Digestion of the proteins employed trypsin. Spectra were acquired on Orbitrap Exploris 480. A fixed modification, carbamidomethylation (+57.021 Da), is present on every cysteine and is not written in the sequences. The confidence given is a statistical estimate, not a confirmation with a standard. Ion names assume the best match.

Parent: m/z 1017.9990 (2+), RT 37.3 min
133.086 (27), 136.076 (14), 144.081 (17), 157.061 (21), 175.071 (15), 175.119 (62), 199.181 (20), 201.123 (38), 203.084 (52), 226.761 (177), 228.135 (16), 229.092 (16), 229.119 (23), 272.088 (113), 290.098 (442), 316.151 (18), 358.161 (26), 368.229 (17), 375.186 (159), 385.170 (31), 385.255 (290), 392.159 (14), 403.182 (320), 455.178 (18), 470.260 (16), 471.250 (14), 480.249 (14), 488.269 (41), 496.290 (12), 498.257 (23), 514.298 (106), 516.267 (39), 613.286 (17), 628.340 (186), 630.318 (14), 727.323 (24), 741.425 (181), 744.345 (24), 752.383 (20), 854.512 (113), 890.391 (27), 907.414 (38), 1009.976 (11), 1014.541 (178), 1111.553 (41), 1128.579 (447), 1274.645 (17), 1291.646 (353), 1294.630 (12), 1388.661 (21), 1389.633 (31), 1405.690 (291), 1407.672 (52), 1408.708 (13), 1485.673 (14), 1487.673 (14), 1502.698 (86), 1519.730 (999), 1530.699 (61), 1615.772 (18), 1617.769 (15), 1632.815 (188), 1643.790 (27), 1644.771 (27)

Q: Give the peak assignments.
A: 175.119 is y1 +R; 385.255 is y3 +PL; 514.298 is y4 +E; 628.340 is y5 +N; 741.425 is y6 +L; 854.512 is y7 +L; 1014.541 is y8 +C; 1128.579 is y9 +N; 1291.646 is y10 +Y; 1405.690 is y11 +N; 1519.730 is y12 +N; 1632.815 is y13 +I; 175.071 is b2 +SS; 290.098 is b3 +D; 403.182 is b4 +L; 516.267 is b5 +I; 744.345 is b7 +NN; 907.414 is b8 +Y; 368.229 is y3-NH3; 496.290 is y4-H2O; 1111.553 is y9-NH3; 1388.661 is y11-NH3; 1502.698 is y12-NH3; 157.061 is b2-H2O; 272.088 is b3-H2O; 385.170 is b4-H2O; 498.257 is b5-H2O; 613.286 is b6-NH3; 727.323 is b7-NH3; 890.391 is b8-NH3; 375.186 is a4; 488.269 is a5; 201.123 is internal DL-CO; 228.135 is internal IN; 229.092 is internal NN; 229.119 is internal DL; 316.151 is internal SDL; 392.159 is internal NNY; 470.260 is internal LLNE; 136.076 is immonium Y

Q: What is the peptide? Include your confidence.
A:
  SSDLINNYNCLLNEPLR	99%

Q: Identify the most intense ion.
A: m/z 1519.730 is y12: the last 12 residues (NNYNCLLNEPLR), charge 1+.

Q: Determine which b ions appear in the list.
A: b2, b3, b4, b5, b7 and b8.

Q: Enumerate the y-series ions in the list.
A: y1, y3, y4, y5, y6, y7, y8, y9, y10, y11, y12 and y13.

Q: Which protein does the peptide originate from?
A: BATXSVMPII8 (A0A1L8D698, Bothrops atrox), residues 375 to 391; number of other genes with the same peptide: 2.